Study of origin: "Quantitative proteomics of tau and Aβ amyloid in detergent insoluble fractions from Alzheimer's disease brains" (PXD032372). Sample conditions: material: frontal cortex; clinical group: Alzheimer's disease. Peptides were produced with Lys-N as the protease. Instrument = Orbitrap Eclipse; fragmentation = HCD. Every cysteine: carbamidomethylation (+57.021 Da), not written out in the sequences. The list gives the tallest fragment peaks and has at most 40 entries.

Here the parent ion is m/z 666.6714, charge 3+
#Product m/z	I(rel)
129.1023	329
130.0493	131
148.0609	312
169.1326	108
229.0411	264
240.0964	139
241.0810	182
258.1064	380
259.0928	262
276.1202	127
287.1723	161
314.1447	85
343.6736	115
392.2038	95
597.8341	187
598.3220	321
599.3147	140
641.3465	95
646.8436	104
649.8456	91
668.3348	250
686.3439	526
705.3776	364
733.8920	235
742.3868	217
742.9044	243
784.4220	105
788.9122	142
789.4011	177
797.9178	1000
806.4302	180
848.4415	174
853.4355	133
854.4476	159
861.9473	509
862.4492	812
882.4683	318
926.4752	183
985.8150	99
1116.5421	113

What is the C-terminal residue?
E = glutamate.

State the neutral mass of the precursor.
From (m/z − 1.00728) × 3 we get 1996.992 Da.

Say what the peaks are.
148.0609 = y1 +E; 276.1202 = y2 +Q; 1116.5421 = y10; 287.1723 = b3 +KGT; 599.3147 = b6 +PSQ; 686.3439 = b7 +S; 343.6736 = b7²⁺; 392.2038 = b8²⁺ +P; 882.4683 = b9 +V; 597.8341 = b12²⁺ +VGR; 641.3465 = b13²⁺ +S; 705.3776 = b14²⁺ +Q; 733.8920 = b15²⁺ +G; 797.9178 = b16²⁺ +Q; 861.9473 = b17²⁺ +Q; 130.0493 = y1-H2O; 258.1064 = y2-H2O; 259.0928 = y2-NH3; 668.3348 = b7-H2O; 788.9122 = b16-H2O²⁺; 789.4011 = b16-NH3²⁺; 853.4355 = b17-NH3²⁺; 314.1447 = internal QGQ; 862.4492 = b17²⁺ isotope

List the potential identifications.
KGTPSQSPVVGRSQGQQQE (prob. 0.99)

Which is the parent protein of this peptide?
Arf-GAP domain and FG repeat-containing protein 1 (AGFG1, P52594), residues 175 to 193.

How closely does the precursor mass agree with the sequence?
The m/z should be 666.6715 in theory, so the error is -0.1 ppm.

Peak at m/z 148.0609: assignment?
The ion y1 accounts for m/z 148.0609: the last residue (E), charge 1+.